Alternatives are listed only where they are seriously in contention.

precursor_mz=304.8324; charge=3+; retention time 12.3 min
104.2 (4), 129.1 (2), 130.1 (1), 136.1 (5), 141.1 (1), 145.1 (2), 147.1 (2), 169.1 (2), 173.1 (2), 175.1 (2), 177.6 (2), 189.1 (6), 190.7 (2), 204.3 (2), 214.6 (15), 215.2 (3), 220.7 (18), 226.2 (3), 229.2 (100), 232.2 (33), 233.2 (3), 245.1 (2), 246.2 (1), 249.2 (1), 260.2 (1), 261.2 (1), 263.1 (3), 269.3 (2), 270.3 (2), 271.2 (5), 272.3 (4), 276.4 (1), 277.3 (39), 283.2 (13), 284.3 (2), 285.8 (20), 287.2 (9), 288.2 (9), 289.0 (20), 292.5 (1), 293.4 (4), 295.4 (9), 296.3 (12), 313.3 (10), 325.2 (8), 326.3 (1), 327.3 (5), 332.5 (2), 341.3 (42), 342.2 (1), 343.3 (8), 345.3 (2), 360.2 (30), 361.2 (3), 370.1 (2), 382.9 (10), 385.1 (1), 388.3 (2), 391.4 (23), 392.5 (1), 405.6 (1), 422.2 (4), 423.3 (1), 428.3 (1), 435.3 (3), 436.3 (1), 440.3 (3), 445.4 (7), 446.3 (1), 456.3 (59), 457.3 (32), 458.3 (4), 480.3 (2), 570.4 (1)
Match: MRPAPQGR (confidence 99%)
Modified residues: none; Formula: C37H65N15O10S; Mass error: -0.6 ppm; Explained intensity: 40%; Residues whose order the peaks leave open: P3-A4
Assignments:
y1	175.1
y2	232.2
b2-NH3	271.2
b5^2+	277.3
b2	288.2
y6^2+	313.3
b6^2+	341.3
y3	360.2
y3 M+1	361.2
y7^2+	391.4
y4-NH3	440.3
b4	456.3

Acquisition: Digested with trypsin. Instrument: LTQ Orbitrap Velos (fragmentation by CID). Fragment m/z values are accurate only to about 0.5.